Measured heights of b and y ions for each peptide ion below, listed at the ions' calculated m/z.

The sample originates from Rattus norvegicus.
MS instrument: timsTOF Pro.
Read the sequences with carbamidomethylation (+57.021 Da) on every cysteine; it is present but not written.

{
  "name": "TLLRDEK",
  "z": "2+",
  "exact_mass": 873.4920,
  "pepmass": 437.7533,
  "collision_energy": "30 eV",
  "data": [[660.3675, 100, "y5"], [599.3511, 85, "b5"], [773.4516, 37, "y6"], [728.3937, 36, "b6"], [484.3242, 32, "b4"], [215.1390, 27, "b2"], [276.1554, 23, "y2"], [547.2834, 16, "y4"]]
}

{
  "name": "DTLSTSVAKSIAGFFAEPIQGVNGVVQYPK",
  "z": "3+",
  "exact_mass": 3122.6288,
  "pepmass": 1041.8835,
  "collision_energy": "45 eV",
  "data": [[1011.0282, 100, "y19^2+"], [634.3559, 92, "y5"], [790.4457, 78, "y7"], [799.9305, 73, "y15^2+"], [616.3301, 68, "b13^2+"], [904.4887, 68, "y8"], [1060.5786, 67, "y10"], [1003.5571, 64, "y9"], [1525.7897, 60, "b15"], [863.4384, 58, "b17^2+"], [535.2875, 51, "y4"], [1398.7739, 48, "y13"]]
}

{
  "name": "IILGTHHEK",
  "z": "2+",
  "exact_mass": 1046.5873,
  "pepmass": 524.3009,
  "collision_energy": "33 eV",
  "data": [[821.4265, 100, "y7"], [708.3423, 75, "y6"], [651.3209, 70, "y5"], [934.5105, 54, "y8"], [413.2143, 35, "y3"], [550.2732, 33, "y4"], [227.1754, 18, "b2"]]
}

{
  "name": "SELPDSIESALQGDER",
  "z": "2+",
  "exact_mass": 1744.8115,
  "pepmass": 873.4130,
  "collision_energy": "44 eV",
  "data": [[476.2100, 100, "y4"], [717.3526, 70, "y6"], [875.4218, 59, "y8"], [1004.4644, 48, "y9"], [542.2457, 43, "b5"], [629.2777, 43, "b6"], [330.1660, 42, "b3"], [742.3618, 39, "b7"], [604.2686, 37, "y5"], [304.1616, 36, "y2"], [427.2187, 33, "b4"], [788.3897, 29, "y7"], [1117.5483, 22, "y10"], [1416.6602, 13, "y13"], [1204.5804, 6, "y11"], [1319.6074, 6, "y12"]]
}

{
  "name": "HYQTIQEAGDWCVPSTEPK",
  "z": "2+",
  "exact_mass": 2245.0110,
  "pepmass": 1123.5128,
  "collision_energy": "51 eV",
  "data": [[643.3198, 100, "b5"], [658.3406, 99, "y6"], [561.2878, 87, "y5"], [474.2558, 78, "y4"], [971.4581, 73, "b8"], [1275.5674, 70, "y11"], [429.1881, 65, "b3"], [1588.6849, 62, "b13"], [900.4210, 59, "b7"], [1329.5858, 58, "b11"], [1028.4796, 56, "b9"], [530.2358, 54, "b4"], [1103.5190, 51, "y9"], [771.3784, 49, "b6"], [757.4091, 46, "y7"], [1603.7057, 11, "y14"]]
}

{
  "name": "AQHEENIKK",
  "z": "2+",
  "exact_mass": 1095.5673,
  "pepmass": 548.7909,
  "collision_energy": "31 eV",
  "data": [[760.4199, 100, "y6"], [709.2900, 75, "b6"], [337.1619, 70, "b3"], [631.3774, 58, "y5"], [950.4690, 52, "b8"], [822.3741, 27, "b7"], [897.4789, 25, "y7"]]
}

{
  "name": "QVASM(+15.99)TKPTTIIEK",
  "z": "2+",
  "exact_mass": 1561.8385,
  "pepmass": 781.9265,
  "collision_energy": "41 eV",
  "data": [[299.1714, 100, "b3"], [276.1554, 88, "y2"], [1264.6818, 85, "y11"], [389.2395, 76, "y3"], [762.3815, 74, "b7"], [801.4716, 65, "y7"], [1174.6136, 62, "b11"], [1287.6978, 60, "b12"], [1335.7189, 55, "y12"], [929.5666, 44, "y8"], [1030.6143, 13, "y9"]]
}

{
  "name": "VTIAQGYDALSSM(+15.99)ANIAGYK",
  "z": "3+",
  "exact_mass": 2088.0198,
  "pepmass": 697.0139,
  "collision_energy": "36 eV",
  "data": [[314.2074, 100, "b3"], [513.3031, 94, "b5"], [442.2207, 76, "y8^2+"], [585.7948, 68, "y11^2+"], [883.4342, 68, "y8"], [970.4662, 68, "y9"], [1170.5823, 67, "y11"], [888.4171, 59, "y17^2+"], [848.4149, 57, "b8"], [367.1976, 56, "y3"], [1057.4983, 54, "y10"], [919.4520, 53, "b9"], [570.3246, 50, "b6"], [1032.5360, 44, "b10"], [733.3879, 23, "b7"]]
}

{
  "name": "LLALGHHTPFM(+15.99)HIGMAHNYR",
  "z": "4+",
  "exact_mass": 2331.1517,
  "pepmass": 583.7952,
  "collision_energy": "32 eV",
  "data": [[227.1754, 100, "b2"], [589.2841, 81, "y4"], [623.2844, 79, "y10^2+"], [745.3450, 76, "y12^2+"], [795.8688, 51, "y13^2+"], [864.3983, 45, "y14^2+"], [742.4359, 41, "b7"]]
}

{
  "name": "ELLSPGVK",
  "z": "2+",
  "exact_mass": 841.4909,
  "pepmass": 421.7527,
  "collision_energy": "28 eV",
  "data": [[487.2875, 100, "y5"], [400.2554, 71, "y4"], [600.3715, 69, "y6"], [246.1812, 53, "y2"], [713.4556, 46, "y7"], [356.2180, 41, "b3"], [303.2027, 15, "y3"]]
}

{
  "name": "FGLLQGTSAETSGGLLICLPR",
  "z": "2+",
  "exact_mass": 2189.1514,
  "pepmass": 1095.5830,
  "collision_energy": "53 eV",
  "data": [[318.1812, 100, "b3"], [545.2864, 66, "y4"], [1004.5048, 64, "b10"], [431.2653, 52, "b4"], [998.5815, 49, "y9"], [1192.5845, 48, "b12"], [658.3705, 44, "y5"], [717.3930, 40, "b7"], [272.1717, 38, "y2"], [1085.6135, 38, "y10"], [559.3239, 38, "b5"], [804.4250, 37, "b8"], [1186.6613, 27, "y11"], [771.4545, 23, "y6"], [1631.8422, 22, "y16"], [875.4622, 17, "b9"], [1315.7039, 8, "y12"], [941.5601, 6, "y8"]]
}

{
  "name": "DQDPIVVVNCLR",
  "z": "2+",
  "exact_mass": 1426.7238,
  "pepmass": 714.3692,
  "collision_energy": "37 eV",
  "data": [[972.5659, 100, "y8"], [569.2566, 72, "b5"], [562.2766, 69, "y4"], [359.1198, 67, "b3"], [288.2030, 61, "y2"], [456.1725, 61, "b4"], [668.3250, 60, "b6"], [661.3450, 50, "y5"], [1184.6456, 42, "y10"], [859.4818, 32, "y7"], [760.4134, 17, "y6"], [1069.6187, 12, "y9"]]
}

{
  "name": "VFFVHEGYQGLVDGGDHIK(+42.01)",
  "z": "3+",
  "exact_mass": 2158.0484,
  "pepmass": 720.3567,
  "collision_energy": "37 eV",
  "data": [[498.2614, 100, "y9^2+"], [392.1852, 82, "y7^2+"], [306.1610, 80, "y5^2+"], [526.7722, 79, "y10^2+"], [1164.5472, 78, "b10"], [611.3148, 73, "y5"], [630.3398, 72, "b5"], [668.3362, 65, "y6"], [441.7194, 59, "y8^2+"], [783.3632, 54, "y7"], [1277.6313, 45, "b11"], [765.3652, 43, "y14^2+"], [554.2933, 42, "y4"], [590.8015, 42, "y11^2+"], [639.3193, 42, "b11^2+"], [759.3824, 39, "b6"], [1030.4972, 39, "y18^2+"], [394.2125, 37, "b3"], [582.7773, 37, "b10^2+"], [833.8947, 37, "y15^2+"], [956.9630, 37, "y17^2+"], [979.4672, 36, "b8"], [700.8439, 35, "y13^2+"], [247.1441, 34, "b2"], [1052.5371, 29, "y10"], [882.4316, 27, "y8"], [380.1949, 24, "b6^2+"], [1107.5258, 23, "b9"], [1400.6804, 20, "y13"], [995.5156, 20, "y9"], [493.2809, 18, "b4"], [816.4039, 17, "b7"], [1180.5957, 17, "y11"], [1376.6997, 16, "b12"], [883.4288, 12, "y16^2+"], [1529.7230, 5, "y14"]]
}